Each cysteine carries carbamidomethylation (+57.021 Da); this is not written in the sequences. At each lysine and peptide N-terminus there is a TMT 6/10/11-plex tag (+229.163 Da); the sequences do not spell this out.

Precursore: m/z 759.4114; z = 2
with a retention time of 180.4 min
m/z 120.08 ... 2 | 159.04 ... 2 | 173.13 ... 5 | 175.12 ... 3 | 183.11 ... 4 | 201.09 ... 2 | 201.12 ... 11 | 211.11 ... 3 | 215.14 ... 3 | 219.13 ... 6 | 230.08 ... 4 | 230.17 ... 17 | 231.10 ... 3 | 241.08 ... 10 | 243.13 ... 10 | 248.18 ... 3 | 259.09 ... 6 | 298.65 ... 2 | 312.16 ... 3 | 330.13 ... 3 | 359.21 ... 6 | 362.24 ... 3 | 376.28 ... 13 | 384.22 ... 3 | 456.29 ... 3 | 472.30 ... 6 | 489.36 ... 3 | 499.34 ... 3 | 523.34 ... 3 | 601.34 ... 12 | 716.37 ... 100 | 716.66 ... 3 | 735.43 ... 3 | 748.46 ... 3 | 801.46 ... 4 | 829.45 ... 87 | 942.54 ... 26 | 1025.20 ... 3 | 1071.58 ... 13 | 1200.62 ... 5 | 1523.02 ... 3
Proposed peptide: EIEDIIEEVTV, confident, 99%
Mods: only the fixed ones | Calculated mass: 1516.8075 Da | Mass error: +0.5 ppm | Intensity explained: 80% | Source protein: Ras GTPase-activating-like protein IQGAP2 (IQGAP2, Q13576) | Location: 639-649 | Species: Homo sapiens | Measured neutral mass: 1516.808 Da
Fragment assignments: 201.12: y2-H2O, 215.14: int(IE-CO), 219.13: y2, 230.17: intact tag, 231.10: int(EE-CO), 241.08: int(EE-H2O), 243.13: int(IE), 259.09: int(EE), 359.21: b1, 472.30: b2, 601.34: b3, 716.37: b4, 801.46: a5, 829.45: b5, 942.54: b6, 1071.58: b7, 1200.62: b8

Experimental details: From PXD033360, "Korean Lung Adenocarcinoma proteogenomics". The sample analysed here came from Homo sapiens. Recorded for this sample: material: lung tissue; clinical group: never-smoker lung adenocarcinoma without EGFR or ALK alteration; extract: tryptic peptides, high-pH reversed-phase fraction, global proteome; fraction: 5. Proteins were proteolysed with trypsin. Mass spectrometer Q Exactive, fragmentation HCD.